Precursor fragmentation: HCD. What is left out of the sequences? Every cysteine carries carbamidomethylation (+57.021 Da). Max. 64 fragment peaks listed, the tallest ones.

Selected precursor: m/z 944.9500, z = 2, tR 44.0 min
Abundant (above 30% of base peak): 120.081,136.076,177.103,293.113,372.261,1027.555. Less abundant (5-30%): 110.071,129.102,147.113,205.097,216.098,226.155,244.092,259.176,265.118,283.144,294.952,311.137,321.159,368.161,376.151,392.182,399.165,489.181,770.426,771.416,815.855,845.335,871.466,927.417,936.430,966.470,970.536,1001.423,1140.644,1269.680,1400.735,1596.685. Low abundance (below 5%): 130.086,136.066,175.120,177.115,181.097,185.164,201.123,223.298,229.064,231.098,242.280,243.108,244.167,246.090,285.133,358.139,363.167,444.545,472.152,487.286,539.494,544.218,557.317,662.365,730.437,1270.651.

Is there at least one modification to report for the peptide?
No reportable modification.

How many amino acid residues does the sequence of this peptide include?
Peptide length = 16 residues.

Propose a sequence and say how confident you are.
MNQDMEIGVTPWDPKK
Estimated probability: 0.99

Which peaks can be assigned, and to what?
y1-18	129.10
y1-17	130.09
y1	147.11
b2-17	229.06
b2	246.09
y3	372.26
int. PWD	399.17
b4-17	472.15
y4	487.29
b4	489.18
y6	770.43
y7	871.47
prec-17^2	936.43
y8	970.54
y9	1027.56
y10	1140.64
y11	1269.68
y12	1400.74
b14-18	1596.69

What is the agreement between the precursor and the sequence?
The computed m/z is 944.9502; the error is therefore -0.2 ppm.

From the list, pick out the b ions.
b2 and b4.

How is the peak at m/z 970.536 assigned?
The annotation at m/z 970.536 is y8, which stands for the last 8 residues (VTPWDPKK), charge 1+.

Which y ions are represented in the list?
y1, y3, y4, y6, y7, y8, y9, y10, y11 and y12.